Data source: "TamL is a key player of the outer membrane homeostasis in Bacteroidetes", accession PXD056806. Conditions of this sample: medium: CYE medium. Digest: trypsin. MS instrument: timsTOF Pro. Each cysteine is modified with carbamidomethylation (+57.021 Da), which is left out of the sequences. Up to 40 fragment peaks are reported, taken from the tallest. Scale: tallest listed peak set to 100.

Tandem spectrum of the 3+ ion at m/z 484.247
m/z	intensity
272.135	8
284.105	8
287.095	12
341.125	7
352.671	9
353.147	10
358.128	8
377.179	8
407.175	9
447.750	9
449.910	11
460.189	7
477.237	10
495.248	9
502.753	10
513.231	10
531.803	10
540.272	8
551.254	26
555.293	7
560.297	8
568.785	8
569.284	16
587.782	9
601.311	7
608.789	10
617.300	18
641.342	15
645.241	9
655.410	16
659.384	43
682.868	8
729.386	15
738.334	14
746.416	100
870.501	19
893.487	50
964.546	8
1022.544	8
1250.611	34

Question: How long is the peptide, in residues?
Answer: 13 residues in total.

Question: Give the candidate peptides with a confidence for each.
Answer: SINGDAFSNEIKR
Estimated confidence: 0.99

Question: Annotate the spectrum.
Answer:
- 540.272: y9^2
- 568.785: y10^2
- 617.300: y11-NH3^2
- 659.384: y5
- 729.386: y6-NH3
- 746.416: y6
- 893.487: y7
- 1250.611: y11

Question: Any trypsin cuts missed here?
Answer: Missed cleavages: 1; C-terminal to K12.

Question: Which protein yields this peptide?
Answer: Enoyl-[acyl-carrier-protein] reductase [NADH] (fabV, A5FE91), residues 106 to 118.

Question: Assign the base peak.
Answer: For m/z 746.416, the assignment is y6: the last 6 residues (SNEIKR), charge 1+.